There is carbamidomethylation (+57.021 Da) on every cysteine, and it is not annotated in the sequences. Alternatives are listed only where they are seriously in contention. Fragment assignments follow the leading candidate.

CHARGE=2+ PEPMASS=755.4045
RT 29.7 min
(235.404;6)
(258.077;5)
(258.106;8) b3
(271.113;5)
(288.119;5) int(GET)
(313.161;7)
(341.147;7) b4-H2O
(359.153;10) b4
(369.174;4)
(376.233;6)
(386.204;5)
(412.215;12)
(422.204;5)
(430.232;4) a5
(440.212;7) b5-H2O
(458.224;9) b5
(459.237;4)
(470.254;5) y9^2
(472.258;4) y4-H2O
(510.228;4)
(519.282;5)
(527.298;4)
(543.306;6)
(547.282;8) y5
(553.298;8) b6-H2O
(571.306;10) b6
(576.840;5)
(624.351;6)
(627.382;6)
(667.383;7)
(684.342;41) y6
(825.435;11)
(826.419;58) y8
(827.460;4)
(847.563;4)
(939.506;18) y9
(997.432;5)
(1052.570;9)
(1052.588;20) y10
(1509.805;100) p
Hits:
  AGETVLIAAHGN[+0.9840]SLR (85%)
  something else (15%)
Mods: deamidation on N12
Theoretical neutral mass: 1508.7947 Da
Precursor mass error: -0.2 ppm
Matched intensity: 70%
Cleavages seen: 7 of 14
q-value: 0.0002
Stretches of unproven order: A1-E3, G11-R15

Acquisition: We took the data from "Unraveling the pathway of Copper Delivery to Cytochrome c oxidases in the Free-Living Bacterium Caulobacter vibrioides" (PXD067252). The material is from Caulobacter vibrioides NA1000. Cleavage enzyme: trypsin. Spectra from timsTOF Pro.